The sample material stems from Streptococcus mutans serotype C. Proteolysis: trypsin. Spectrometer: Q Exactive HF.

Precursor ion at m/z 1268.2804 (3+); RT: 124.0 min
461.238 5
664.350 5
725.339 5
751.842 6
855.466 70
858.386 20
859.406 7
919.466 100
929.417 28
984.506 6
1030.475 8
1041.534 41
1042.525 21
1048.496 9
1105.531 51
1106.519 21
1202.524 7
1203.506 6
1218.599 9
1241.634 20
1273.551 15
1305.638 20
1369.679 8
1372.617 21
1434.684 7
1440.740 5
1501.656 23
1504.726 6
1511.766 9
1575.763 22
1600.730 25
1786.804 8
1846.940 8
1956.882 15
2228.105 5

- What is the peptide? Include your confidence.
  HC[+57.0215]YGINLATGDAVEVGEAVGTIAAQSIGEPGTQLTM[+15.9949]R
How sure: firm, 99%

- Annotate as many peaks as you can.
  y5 664.350
y8-CH4SO 855.466
b7 858.386
y8 919.466
b8 929.417
y9-CH4SO 984.506
b9 1030.475
y9 1048.496
y10 1105.531
b11 1202.524
y11 1218.599
y12-CH4SO 1241.634
b12 1273.551
y12 1305.638
b28-NH3²⁺ 1369.679
b13 1372.617
y14-CH4SO 1440.740
b14 1501.656
y14 1504.726
y15-CH4SO 1511.766
y15 1575.763
b15 1600.730
b17 1786.804
y18 1846.940
b19 1956.882
b22 2228.105

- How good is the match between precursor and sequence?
  Referenced to the computed m/z of 1268.2840, the error is -2.8 ppm.

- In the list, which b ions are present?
  b7, b8, b9, b11, b12, b13, b14, b15, b17, b19 and b22.

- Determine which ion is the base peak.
  The annotation at m/z 919.466 is y8, which stands for the last 8 residues (PGTQLTMR), charge 1+.

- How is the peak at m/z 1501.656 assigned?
  The peak at m/z 1501.656 is assigned to b14, which represents the first 14 residues (HCYGINLATGDAVE), charge 1+.